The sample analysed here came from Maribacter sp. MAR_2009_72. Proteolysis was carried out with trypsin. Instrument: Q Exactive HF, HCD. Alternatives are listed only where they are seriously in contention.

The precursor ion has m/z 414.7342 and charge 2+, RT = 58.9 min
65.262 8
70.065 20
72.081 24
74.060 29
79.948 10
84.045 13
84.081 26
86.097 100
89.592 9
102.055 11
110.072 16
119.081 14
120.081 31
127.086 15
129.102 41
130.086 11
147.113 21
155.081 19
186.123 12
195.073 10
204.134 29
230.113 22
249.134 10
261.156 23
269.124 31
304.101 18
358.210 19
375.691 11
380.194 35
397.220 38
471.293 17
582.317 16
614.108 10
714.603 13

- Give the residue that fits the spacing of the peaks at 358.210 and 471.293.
  Here the gap is 113.083, a match for leucine or isoleucine (L/I) with its residue mass of 113.084.

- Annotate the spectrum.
  147.113 y1, 261.156 y2, 358.210 y3, 471.293 y4, 230.113 b2, 129.102 y1-H2O, 130.086 y1-NH3, 74.060 a1, 70.065 imm(P), 84.045 imm(Q-NH3), 84.081 imm(K-NH3), 86.097 imm(L/I)

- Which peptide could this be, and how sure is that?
  TQQLPNK
Est. probability: 98%

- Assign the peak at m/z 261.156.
  The m/z 261.156 peak is y2, meaning the last 2 residues (NK), charge 1+.

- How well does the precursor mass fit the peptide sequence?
  Calculated m/z: 414.7323; error: +4.5 ppm.

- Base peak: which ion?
  m/z 86.097 represents imm(L/I), namely the immonium ion of leucine or isoleucine.

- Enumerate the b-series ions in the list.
  b2.